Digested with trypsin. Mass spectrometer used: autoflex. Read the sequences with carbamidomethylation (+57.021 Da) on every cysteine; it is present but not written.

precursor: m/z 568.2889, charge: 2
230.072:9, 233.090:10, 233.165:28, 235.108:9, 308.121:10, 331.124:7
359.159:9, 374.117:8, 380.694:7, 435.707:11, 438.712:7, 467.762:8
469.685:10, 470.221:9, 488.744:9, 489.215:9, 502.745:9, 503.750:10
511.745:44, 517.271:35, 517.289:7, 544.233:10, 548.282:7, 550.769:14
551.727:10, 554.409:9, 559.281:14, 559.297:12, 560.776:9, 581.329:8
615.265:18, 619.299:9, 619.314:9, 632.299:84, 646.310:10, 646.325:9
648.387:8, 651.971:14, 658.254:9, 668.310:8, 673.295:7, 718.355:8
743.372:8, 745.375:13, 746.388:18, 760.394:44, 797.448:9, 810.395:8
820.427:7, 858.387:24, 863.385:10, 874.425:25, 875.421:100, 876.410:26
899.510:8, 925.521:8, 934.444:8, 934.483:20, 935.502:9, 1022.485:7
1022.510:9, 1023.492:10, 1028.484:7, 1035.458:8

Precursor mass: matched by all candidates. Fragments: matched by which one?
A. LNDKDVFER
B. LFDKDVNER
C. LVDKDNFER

Answer: B (LFDKDVNER). Matched b and y ions stand at 2 for A, 8 for B and 2 for C.

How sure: secure
Peak annotations:
233.165 a2
380.694 y6 2+
502.745 y8-H2O 2+
511.745 y8 2+
517.271 y4
559.281 prec-H2O 2+
615.265 y5-NH3
619.314 b5
632.299 y5
743.372 y6-NH3
760.394 y6
858.387 y7-NH3
875.421 y7
1022.485 y8